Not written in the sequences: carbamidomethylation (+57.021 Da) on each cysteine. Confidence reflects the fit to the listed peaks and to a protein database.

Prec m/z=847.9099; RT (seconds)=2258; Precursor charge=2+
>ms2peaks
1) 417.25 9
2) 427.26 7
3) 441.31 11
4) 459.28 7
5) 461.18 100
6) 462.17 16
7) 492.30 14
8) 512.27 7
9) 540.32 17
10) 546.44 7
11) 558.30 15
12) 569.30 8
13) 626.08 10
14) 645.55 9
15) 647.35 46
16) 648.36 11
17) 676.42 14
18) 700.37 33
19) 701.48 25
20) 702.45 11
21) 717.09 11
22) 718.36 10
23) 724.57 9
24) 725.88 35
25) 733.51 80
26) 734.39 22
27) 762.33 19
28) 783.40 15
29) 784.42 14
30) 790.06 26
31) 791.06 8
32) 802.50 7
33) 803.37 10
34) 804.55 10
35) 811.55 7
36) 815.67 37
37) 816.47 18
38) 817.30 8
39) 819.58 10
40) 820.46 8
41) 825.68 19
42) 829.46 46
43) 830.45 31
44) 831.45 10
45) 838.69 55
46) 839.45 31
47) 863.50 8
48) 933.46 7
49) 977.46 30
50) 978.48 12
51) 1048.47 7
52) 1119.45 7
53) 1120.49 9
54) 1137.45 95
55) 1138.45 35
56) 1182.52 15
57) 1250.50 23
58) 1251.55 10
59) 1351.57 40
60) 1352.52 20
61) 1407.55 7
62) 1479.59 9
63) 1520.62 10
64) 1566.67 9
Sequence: MLVTLCQSDTEEIR (0.99)
Error: +2.2 ppm; Explained intensity: 47%; Backbone bonds with an ion: 11 of 13; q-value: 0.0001; Precursor neutral mass: 1693.805 Da
Ions assigned:
y3	417.25
y4	546.44
y5	647.35
y6	762.33
y8	977.46
y9	1137.45
y9++	569.30
y10	1250.50
y11	1351.57
y11++	676.42
y12++	725.88
b5	558.30
b6	718.36
b8	933.46
b9	1048.47
b12	1407.55
b13	1520.62
y9-H2O	1119.45
y9-NH3	1120.49
b4-H2O	427.26
b5-H2O	540.32
b6-H2O	700.37
precursor-H2O++	838.69
y5 isotope	648.36
y8 isotope	978.48
y9 isotope	1138.45
y10 isotope	1251.55
y11 isotope	1352.52

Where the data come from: The sample: run type: standard; material: synthetic tryptic peptide pool. The spectra come from Orbitrap Fusion ETD, and fragmentation was by CID. Fragment m/z values are accurate only to about 0.5. The peptides are synthetic standards.